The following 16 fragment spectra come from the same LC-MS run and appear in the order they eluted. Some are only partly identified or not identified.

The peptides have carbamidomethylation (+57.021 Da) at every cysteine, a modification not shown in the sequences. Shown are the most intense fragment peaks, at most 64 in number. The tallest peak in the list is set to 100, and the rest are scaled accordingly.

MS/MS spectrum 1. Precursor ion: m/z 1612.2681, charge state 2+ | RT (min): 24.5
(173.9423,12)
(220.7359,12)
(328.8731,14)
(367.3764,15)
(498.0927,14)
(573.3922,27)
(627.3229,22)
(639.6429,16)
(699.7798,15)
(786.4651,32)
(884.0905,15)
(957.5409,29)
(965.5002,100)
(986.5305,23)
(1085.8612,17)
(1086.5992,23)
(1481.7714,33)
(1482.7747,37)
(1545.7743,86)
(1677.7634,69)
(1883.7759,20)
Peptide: KTTSEN[Deamidated]TEINLGSQSSGIYFVKISNDDFK
Certainty: long shot
Not ruled out: KTTSENTEINLGSQSSGIYFVKISN[Deamidated]DDFK [long shot]; KTTSENTEIN[Deamidated]LGSQSSGIYFVKISNDDFK [long shot]
Neutral mass: 3222.522 Da
Fragment matches for the first candidate: y13 1545.77

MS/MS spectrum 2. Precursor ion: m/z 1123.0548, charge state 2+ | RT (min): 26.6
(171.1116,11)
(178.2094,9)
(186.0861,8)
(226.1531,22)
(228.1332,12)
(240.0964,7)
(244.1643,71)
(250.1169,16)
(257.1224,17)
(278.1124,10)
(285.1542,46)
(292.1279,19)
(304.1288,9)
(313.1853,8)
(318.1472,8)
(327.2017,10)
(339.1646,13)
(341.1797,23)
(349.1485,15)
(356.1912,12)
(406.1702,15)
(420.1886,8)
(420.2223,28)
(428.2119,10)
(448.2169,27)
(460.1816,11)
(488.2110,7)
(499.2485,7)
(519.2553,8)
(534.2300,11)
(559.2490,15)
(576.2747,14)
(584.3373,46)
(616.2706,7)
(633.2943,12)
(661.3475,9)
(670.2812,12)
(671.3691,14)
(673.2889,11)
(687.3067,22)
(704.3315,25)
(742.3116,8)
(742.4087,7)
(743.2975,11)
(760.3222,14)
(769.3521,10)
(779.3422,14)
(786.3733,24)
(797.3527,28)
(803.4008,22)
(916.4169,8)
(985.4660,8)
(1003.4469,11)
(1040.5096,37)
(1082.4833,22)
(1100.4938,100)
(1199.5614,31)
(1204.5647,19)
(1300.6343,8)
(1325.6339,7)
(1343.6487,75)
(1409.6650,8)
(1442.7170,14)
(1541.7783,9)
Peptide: VANYQQVVPSTW[Oxidation]NASPKDPK
Certainty: likely
Not ruled out: none close
Neutral mass: 2244.095 Da
Fragment matches: y2 244.16, y5 584.34, y6 671.37, y7 742.41, y12 1343.65, y13 1442.72, y14 1541.78, b2 171.11, b3 285.15, b4 448.22, b5 576.27, b6 704.33, b7 803.40, y2-H2O 226.15, y3-H2O 341.18, y9-H2O 1040.51, y12-H2O 1325.63, b5-NH3 559.25, b6-NH3 687.31, b7-NH3 786.37, a4 420.22, int AN 186.09, int QV 228.13, int NY-CO 250.12, int QQ 257.12, int NY 278.11, int YQ 292.13, int TW[Oxidation] 304.13, int SPK 313.19, int QVV 327.20, int ANY 349.15, int QQV 356.19, int NYQ 406.17, int YQQ 420.19, int SPKD 428.21, int PSTW[Oxidation] 488.21, int YQQV 519.26, int NYQQ 534.23, int PSTW[Oxidation]NA 673.29

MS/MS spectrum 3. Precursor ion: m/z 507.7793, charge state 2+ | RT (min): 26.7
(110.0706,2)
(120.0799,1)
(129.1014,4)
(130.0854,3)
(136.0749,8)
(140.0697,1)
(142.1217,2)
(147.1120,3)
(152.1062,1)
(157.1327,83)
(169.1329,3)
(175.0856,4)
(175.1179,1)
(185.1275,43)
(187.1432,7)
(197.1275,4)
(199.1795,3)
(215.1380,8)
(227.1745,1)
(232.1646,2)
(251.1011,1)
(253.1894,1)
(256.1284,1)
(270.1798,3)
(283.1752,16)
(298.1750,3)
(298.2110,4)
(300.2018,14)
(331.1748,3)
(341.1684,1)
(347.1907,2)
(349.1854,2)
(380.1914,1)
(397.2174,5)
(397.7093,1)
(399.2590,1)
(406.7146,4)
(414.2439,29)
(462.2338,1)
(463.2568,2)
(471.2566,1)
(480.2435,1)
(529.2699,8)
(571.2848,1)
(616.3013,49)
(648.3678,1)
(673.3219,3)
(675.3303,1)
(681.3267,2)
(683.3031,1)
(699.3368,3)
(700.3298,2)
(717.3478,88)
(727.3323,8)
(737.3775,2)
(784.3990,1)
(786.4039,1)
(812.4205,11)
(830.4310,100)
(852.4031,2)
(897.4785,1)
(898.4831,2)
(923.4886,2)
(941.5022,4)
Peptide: unknown
Neutral mass: 1013.544 Da

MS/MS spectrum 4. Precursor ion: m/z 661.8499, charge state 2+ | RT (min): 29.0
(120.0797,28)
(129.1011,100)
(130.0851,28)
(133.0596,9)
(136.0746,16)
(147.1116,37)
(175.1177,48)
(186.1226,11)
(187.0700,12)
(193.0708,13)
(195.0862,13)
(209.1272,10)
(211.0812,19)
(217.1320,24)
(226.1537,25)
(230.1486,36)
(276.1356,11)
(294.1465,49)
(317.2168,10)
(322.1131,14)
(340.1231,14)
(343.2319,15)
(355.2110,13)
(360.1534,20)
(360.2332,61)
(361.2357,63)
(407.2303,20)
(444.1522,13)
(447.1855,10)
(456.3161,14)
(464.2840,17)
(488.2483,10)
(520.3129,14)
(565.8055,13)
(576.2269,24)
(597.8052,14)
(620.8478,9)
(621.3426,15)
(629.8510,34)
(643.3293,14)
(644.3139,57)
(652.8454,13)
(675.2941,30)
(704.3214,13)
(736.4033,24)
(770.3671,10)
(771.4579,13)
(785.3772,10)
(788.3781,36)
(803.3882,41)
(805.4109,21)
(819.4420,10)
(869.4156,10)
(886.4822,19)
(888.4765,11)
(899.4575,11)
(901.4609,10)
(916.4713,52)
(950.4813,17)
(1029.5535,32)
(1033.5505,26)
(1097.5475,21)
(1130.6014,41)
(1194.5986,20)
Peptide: KPFDSEVLLM[Oxidation]K
Certainty: near certain
Not ruled out: none close
Precursor mass error: -7.5 ppm
Matched intensity: 60%
From protein: Two component transcriptional regulator, winged helix family (Fjoh_3460, A5FEA3)
Neutral mass: 1321.685 Da
Specificity: one end was not made by the enzyme
Fragment matches: y1 147.11, y2 294.15, y3 407.23, y4 520.31, y8 950.48, y9 1097.55, y10 1194.60, y10^2 597.81, b2 226.15, b4 488.25, b6 704.32, b7 803.39, b8 916.47, b9 1029.55, y1-H2O 129.10, y1-NH3 130.09, y2-CH4SO 230.15, y2-H2O 276.14, y3-CH4SO 343.23, y4-CH4SO 456.32, y7-CH4SO 771.46, y8-CH4SO 886.48, y9-CH4SO 1033.55, y10-CH4SO 1130.60, y10-CH4SO^2 565.81, b2-NH3 209.13, b3-H2O 355.21, b7-H2O 785.38, a8 888.48, precursor-CH4SO^2 629.85, precursor-H2O^2 652.85, int PFD 360.15, int PFDS 447.19, int PFDSE 576.23, int PFDSEV 675.29, imm. F 120.08

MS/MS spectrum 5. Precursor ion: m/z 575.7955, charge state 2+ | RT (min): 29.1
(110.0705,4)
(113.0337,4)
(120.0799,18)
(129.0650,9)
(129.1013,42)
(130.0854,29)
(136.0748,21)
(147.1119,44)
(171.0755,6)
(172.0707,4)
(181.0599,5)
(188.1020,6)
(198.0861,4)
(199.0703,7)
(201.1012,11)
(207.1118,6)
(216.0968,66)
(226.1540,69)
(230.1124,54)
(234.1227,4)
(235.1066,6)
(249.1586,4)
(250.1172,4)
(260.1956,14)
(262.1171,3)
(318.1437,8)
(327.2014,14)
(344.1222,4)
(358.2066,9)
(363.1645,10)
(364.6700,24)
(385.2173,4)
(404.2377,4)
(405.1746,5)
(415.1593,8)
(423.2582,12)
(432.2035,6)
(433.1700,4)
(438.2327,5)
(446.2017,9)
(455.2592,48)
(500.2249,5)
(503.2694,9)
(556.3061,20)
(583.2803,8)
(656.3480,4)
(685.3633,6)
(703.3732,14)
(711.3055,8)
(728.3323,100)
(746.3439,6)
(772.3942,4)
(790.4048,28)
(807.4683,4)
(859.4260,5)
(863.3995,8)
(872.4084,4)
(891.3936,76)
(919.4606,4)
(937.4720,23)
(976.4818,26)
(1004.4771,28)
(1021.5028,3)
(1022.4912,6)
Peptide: [Acetyl]-WDRLDYLK
Certainty: very likely
Not ruled out: none close
Precursor mass error: -4.7 ppm
Matched intensity: 47%
From protein: Proline dehydrogenase (Fjoh_2814, A5FG39)
Neutral mass: 1149.576 Da
Fragment matches: y1 147.11, y2 260.20, y3 423.26, y6 807.47, y6^2 404.24, b2 344.12, b3 500.22, b5 728.33, b5^2 364.67, b6 891.39, b6^2 446.20, b7 1004.48, y1-H2O 129.10, y1-NH3 130.09, b5-NH3 711.31, a1 201.10, a6 863.40, a7 976.48, int DRL 385.22, imm. Y 136.07

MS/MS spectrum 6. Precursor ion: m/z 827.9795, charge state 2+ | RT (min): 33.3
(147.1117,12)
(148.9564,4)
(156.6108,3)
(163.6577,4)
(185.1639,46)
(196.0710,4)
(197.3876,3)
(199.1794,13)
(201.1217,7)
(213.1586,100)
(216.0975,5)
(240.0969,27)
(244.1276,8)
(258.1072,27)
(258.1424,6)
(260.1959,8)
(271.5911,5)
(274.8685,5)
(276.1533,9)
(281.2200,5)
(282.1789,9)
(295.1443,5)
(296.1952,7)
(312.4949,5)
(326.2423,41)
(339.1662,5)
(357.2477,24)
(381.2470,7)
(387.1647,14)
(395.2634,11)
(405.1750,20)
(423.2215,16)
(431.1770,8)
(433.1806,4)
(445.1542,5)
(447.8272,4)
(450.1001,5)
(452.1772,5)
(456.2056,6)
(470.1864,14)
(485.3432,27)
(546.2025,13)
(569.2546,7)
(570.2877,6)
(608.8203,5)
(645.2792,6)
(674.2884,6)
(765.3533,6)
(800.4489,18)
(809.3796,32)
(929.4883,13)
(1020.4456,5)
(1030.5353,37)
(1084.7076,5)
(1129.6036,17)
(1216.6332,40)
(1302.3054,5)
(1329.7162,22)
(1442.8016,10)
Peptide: IVIISVTEGE[Methyl]DKPLK
Certainty: likely
Not ruled out: IVIISVTEGED[Methyl]KPLK [long shot]
Localization is not certain.
From protein: Hydrogenase accessory protein HypB (Fjoh_3904, A5FD02)
Neutral mass: 1653.944 Da
Fragment matches for the first candidate: y1 147.11, y2 260.20, y3 357.25, y4 485.34, y7 800.45, y8 929.49, y9 1030.54, y10 1129.60, y11 1216.63, y11^2 608.82, y12 1329.72, y13 1442.80, b2 213.16, b3 326.24, a2 185.16, int IS 201.12, int DK 244.13, int TEGE[Methyl] 431.18, int EGE[Methyl]D 445.15

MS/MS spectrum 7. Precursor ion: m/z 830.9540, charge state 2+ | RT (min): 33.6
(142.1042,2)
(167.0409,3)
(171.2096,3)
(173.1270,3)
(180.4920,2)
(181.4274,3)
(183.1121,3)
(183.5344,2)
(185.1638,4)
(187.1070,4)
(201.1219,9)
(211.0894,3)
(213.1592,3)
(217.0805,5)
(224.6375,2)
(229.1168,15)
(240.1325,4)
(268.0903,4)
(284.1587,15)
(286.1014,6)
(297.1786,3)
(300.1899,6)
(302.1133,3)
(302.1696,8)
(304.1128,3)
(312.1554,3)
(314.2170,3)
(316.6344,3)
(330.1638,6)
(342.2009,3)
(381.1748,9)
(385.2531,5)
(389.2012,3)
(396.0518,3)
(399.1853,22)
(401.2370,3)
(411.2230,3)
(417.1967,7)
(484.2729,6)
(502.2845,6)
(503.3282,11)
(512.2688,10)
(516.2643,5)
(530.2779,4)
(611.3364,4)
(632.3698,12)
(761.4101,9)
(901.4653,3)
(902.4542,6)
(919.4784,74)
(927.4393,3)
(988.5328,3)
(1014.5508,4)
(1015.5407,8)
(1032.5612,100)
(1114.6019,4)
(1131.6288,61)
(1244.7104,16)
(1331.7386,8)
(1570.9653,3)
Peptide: LDTSLVISAEETAK[Dimethyl]R
Certainty: likely
Not ruled out: LDTSLVISAEETAKR[Dimethyl] [long shot]
Localization is not certain.
From protein: Glutamate--tRNA ligase (gltX, A5FL73)
Neutral mass: 1659.893 Da
Fragment matches for the first candidate: y4 503.33, y5 632.37, y6 761.41, y8 919.48, y9 1032.56, y10 1131.63, y11 1244.71, y12 1331.74, b2 229.12, b3 330.16, b4 417.20, b5 530.28, y2-NH3 314.22, y3-NH3 385.25, y8-H2O 901.47, y8-NH3 902.45, y9-H2O 1014.55, y9-NH3 1015.54, y10-NH3 1114.60, b3-H2O 312.16, b4-H2O 399.19, b5-H2O 512.27, b6-H2O 611.34, a2 201.12, a3 302.17, a4 389.20, a5 502.28, int LV-CO 185.16, int LV 213.16, int DT 217.08, int DTS-H2O 286.10, int SLV 300.19, int DTS 304.11, int TSLV 401.24

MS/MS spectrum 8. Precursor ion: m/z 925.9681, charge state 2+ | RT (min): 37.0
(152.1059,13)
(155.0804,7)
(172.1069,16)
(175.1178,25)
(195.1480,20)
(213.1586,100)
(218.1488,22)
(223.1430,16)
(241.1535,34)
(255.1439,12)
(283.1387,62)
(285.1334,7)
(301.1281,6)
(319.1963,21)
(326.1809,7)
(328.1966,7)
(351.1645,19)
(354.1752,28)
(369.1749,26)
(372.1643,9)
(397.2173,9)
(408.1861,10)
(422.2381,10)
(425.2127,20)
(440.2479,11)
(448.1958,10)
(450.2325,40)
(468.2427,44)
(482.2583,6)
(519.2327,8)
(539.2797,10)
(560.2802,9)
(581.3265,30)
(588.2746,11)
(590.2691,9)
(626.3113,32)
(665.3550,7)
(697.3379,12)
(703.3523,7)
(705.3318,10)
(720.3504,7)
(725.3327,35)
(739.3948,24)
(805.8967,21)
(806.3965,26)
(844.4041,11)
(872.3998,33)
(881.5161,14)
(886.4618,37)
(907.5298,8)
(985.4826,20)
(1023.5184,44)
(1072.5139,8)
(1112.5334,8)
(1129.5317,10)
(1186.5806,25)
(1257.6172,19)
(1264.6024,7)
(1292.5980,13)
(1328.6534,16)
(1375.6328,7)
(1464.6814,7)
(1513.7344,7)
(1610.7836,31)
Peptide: [Delta:H(2)C(2)]-LTPGQAAYHFISGYTAK
Certainty: very likely
Not ruled out: none close
Precursor mass error: -7.9 ppm
Matched intensity: 57%
From protein: Phosphoenolpyruvate carboxykinase (ATP) (pckA, A5FK68)
Neutral mass: 1849.922 Da
Fragment matches: y2 218.15, y3 319.20, y4 482.26, y5 539.28, y6 626.31, y7 739.39, y8 886.46, y9 1023.52, y10 1186.58, y11 1257.62, y12 1328.65, y14 1513.73, y15 1610.78, y15^2 805.90, b2 241.15, b7 665.36, y13-NH3^2 720.35, b2-H2O 223.14, b16-NH3^2 844.40, a2 213.16, int PG 155.08, int PGQ 283.14, int HF 285.13, int YH 301.13, int PGQA 354.18, int AYH 372.16, int PGQAA 425.21, int YHF 448.20, int AYHF 519.23, int PGQAAY 588.27, y15^2+i 806.40

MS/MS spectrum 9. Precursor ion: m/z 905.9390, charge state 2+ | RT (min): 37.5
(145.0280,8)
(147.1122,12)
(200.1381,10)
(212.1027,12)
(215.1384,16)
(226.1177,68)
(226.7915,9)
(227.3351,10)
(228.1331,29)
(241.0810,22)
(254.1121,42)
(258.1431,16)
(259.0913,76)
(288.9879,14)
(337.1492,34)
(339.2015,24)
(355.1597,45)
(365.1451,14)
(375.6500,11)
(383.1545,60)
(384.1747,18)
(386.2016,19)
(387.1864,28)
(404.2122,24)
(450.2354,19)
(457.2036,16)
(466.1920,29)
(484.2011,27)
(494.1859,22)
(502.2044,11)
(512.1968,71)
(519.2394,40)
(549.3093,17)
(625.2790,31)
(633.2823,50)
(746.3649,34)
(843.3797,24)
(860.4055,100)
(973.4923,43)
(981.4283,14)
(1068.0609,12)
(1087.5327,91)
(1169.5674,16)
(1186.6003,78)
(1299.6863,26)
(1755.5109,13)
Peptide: N[Ammonia-loss]GVEEIVNINLNDQEK
Certainty: likely
Not ruled out: none close
Neutral mass: 1809.863 Da
Fragment matches: y1 147.11, y3 404.21, y4 519.24, y5 633.28, y6 746.36, y7 860.41, y8 973.49, y9 1087.53, y10 1186.60, y11 1299.69, b3 254.11, b4 383.15, b5 512.20, b6 625.28, y2-H2O 258.14, y3-H2O 386.20, y3-NH3 387.19, y7-NH3 843.38, y10-NH3 1169.57, b4-H2O 365.15, b5-H2O 494.19, a3 226.12, a4 355.16, a5 484.20, int NI-CO 200.14, int NI 228.13, int EE-H2O 241.08, int EE 259.09, int NLND 457.20

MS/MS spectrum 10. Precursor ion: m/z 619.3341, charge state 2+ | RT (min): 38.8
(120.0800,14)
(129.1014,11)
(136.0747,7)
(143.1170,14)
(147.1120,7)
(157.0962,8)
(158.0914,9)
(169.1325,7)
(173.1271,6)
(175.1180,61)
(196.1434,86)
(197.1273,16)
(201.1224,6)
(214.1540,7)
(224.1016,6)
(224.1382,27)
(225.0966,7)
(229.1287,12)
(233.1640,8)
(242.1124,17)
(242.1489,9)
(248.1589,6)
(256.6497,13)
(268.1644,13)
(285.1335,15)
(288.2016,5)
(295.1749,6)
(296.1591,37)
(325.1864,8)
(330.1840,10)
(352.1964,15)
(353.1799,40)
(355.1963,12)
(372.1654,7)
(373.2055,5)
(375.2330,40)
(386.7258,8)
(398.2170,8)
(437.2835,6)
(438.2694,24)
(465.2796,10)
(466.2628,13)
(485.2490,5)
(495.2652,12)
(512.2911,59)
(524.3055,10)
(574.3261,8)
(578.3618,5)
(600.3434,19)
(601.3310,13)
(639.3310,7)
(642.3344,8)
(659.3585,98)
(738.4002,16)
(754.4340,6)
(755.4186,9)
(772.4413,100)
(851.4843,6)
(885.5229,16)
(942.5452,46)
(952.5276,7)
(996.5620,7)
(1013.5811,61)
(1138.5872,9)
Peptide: VGETLVDYLTK
Certainty: very likely
Not ruled out: none close
Precursor mass error: -5.3 ppm
Matched intensity: 8%
From protein: Leucine dehydrogenase (Fjoh_2201, A5FHT8)
Neutral mass: 1236.654 Da
Specificity: one end was not made by the enzyme
Fragment matches: y1 147.11, y2 248.16, y4 524.31, y5 639.33, y6 738.40, y7 851.48, y8 952.53, y10 1138.59, b2 157.10, a2 129.10, imm. Y 136.07

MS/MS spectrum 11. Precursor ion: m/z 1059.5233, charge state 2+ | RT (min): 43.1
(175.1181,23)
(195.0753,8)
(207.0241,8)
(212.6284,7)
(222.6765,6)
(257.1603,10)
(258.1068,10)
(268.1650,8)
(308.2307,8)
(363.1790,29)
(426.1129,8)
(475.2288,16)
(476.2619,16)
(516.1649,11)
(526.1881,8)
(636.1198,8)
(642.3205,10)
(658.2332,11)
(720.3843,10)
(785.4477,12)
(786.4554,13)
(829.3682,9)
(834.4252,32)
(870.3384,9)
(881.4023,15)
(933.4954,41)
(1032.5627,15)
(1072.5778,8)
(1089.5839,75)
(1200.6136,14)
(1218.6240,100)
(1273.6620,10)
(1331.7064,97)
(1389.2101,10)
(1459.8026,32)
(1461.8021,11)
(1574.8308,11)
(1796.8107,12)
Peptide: AADGNNDKLEGVVNMLIGMR with an M+1 precursor
Certainty: near certain
Not ruled out: none close
Matched intensity: 73%
From protein: Cysteine--tRNA ligase (cysS, A5FHM5)
Neutral mass: 2117.032 Da (M+1 peak)
Fragment matches: y1 175.12, y3 363.18, y4 476.26, y6 720.38, y7 834.43, y8 933.50, y9 1032.56, y10 1089.58, y11 1218.62, y12 1331.71, y13 1459.80, y14 1574.83, b3 258.11, b7 658.23, y11-H2O 1200.61, b6-NH3 526.19, b9-H2O 881.40

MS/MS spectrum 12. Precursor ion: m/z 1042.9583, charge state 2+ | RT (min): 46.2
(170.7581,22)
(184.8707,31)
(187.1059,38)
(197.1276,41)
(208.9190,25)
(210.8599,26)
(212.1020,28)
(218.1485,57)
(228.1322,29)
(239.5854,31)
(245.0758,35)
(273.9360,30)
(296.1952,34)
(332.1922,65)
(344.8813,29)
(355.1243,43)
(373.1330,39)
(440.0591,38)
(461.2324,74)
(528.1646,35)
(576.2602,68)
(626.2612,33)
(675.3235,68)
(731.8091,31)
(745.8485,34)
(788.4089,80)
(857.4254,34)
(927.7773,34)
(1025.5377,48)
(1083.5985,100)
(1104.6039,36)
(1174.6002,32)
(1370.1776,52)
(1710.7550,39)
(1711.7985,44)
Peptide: unassigned
Neutral mass: 2083.902 Da

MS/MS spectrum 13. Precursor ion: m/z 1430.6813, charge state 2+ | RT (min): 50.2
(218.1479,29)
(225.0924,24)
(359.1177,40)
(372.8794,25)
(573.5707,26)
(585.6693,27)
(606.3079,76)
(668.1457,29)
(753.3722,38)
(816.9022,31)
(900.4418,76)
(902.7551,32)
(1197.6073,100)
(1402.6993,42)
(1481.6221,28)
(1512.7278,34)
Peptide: SQNN[Deamidated]ELQQAFGIQGFPTVFFTSAEAK
Certainty: long shot
Not ruled out: SQN[Deamidated]NELQQAFGIQGFPTVFFTSAEAK [long shot]; SQ[Deamidated]NNELQQAFGIQGFPTVFFTSAEAK [long shot]; SQNNELQQ[Deamidated]AFGIQGFPTVFFTSAEAK [long shot]
Neutral mass: 2859.348 Da
Fragment matches for the first candidate: y2 218.15, y6 606.31, y7 753.37, y8 900.44, y11 1197.61, y14-NH3 1512.73, int NN[Deamidated]E 359.12

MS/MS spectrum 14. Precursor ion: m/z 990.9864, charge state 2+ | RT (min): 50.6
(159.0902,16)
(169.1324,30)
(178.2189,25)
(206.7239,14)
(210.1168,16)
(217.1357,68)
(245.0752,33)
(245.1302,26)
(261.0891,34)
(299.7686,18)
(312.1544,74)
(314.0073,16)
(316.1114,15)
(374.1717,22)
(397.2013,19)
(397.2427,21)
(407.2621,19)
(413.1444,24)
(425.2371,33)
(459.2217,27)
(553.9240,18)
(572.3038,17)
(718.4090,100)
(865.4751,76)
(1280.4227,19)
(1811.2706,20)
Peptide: IMEWDEAQIFPVDLFK
Certainty: very likely
Not ruled out: none close
Precursor mass error: -6.1 ppm
Matched intensity: 70%
From protein: Cyclohex-1-ene-1-carbonyl-CoA dehydrogenase (Fjoh_1932, A5FIK9)
Neutral mass: 1979.958 Da
Specificity: one end was not made by the enzyme
Fragment matches: y3 407.26, y6 718.41, y7 865.48, b2 245.13, b3 374.17, a2 217.14, int DE 245.08, int ME 261.09, int PVD 312.15, int DEA 316.11, int PVDL 425.24, int FPVD 459.22, int PVDLF 572.30, imm. W 159.09

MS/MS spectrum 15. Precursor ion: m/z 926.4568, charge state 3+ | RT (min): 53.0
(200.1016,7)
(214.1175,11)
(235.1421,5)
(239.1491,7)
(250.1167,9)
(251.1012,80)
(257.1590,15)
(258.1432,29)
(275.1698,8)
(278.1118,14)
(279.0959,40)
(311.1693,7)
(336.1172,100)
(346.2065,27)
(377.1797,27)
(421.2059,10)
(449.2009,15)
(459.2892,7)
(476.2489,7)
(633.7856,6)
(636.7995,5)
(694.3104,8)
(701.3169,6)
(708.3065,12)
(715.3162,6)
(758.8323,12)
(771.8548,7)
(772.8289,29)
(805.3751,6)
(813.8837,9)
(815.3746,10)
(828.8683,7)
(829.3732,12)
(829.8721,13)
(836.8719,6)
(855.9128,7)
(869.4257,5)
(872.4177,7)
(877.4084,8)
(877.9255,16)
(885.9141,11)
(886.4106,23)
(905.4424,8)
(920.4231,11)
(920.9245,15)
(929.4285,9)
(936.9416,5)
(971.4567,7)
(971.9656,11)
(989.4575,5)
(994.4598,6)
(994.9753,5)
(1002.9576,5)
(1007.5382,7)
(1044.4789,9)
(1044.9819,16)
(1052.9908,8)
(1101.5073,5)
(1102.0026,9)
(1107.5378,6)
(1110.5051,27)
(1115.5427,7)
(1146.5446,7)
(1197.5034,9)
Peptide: DYGLVNYVVPQEELLSFTNVIAQK with a calcium ion in place of two protons (+37.947 Da); the site is not settled
Certainty: toss-up
Not ruled out: none close
Neutral mass: 2776.349 Da
Fragment matches: y2 275.17, y3 346.21, y4 459.29, y9 1007.54, y15^2 877.93, y19^2 1115.54, b2 279.10, b3 336.12, b4 449.20, y2-H2O 257.16, y2-NH3 258.14, a2 251.10, a4 421.21, int AQ 200.10, int VN 214.12, int NY-CO 250.12, int NY 278.11, int VNY 377.18, int VNYV 476.25

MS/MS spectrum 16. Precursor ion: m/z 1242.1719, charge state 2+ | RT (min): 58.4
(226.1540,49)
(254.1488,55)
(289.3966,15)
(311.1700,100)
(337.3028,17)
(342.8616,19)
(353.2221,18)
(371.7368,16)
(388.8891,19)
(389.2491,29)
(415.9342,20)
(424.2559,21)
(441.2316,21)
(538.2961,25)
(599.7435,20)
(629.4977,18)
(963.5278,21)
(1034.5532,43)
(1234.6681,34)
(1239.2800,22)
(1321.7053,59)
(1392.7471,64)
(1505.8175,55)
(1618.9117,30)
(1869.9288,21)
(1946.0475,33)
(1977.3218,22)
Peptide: [Delta:H(2)C(2)]-NLGLNPTELLASSLASCTLITLR
Certainty: very likely
Not ruled out: none close
Precursor mass error: -6.9 ppm
Matched intensity: 74%
From protein: OsmC family protein (Fjoh_3491, A5FE67)
Neutral mass: 2482.329 Da
Fragment matches: y3 389.25, y8 963.53, y9 1034.55, y11 1234.67, y12 1321.71, y13 1392.75, y14 1505.82, y15 1618.91, y18 1946.05, b2 254.15, b3 311.17, b4 424.26, b5 538.30, a2 226.15, int PTEL 441.23

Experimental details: The sample originates from Flavobacterium johnsoniae UW101. Conditions of this sample: strain: UW101; material: soluble fraction; extract: SDS-PAGE gel bands, trypsin digest. Digestion enzyme: trypsin. Source instrument: Orbitrap Fusion Lumos.